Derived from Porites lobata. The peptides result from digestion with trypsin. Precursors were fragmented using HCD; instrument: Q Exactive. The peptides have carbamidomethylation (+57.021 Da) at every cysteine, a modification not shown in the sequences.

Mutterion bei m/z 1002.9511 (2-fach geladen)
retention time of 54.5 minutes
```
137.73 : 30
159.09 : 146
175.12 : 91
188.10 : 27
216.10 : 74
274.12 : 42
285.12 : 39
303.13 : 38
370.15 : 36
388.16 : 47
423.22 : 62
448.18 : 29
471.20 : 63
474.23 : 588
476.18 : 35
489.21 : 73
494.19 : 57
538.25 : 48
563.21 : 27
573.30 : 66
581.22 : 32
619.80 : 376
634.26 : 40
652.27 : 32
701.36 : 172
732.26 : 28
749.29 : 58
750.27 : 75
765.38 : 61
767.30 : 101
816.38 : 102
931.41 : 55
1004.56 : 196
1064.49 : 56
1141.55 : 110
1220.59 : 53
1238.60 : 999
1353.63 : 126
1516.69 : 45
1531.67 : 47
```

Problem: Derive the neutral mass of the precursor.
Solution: From (m/z − 1.00728) × 2 we get 2003.888 Da.

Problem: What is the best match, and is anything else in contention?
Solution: WSNTYDPPLDDGAVPSDR (0.99)

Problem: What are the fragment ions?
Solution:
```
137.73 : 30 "?"
159.09 : 146 "imm(W)"
175.12 : 91 "y1"
188.10 : 27 "internal-NT-CO"
216.10 : 74 "internal-NT"
274.12 : 42 "b2"
285.12 : 39 "internal-SNT-H2O"
303.13 : 38 "internal-SNT"
370.15 : 36 "b3-H2O"
388.16 : 47 "b3"
423.22 : 62 "internal-DPPL"
448.18 : 29 "?"
471.20 : 63 "b4-H2O"
474.23 : 588 "y4"
476.18 : 35 "?"
489.21 : 73 "b4"
494.19 : 57 "internal-NTYD"
538.25 : 48 "internal-PPLDD"
563.21 : 27 "?"
573.30 : 66 "y5"
581.22 : 32 "?"
619.80 : 376 "y12++"
634.26 : 40 "b5-H2O"
652.27 : 32 "b5"
701.36 : 172 "y7"
732.26 : 28 "?"
749.29 : 58 "b6-H2O"
750.27 : 75 "b6-NH3"
765.38 : 61 "?"
767.30 : 101 "b6"
816.38 : 102 "y8"
931.41 : 55 "y9"
1004.56 : 196 "?"
1064.49 : 56 "?"
1141.55 : 110 "y11"
1220.59 : 53 "y12-H2O"
1238.60 : 999 "y12"
1353.63 : 126 "y13"
1516.69 : 45 "y14"
1531.67 : 47 "b14"
```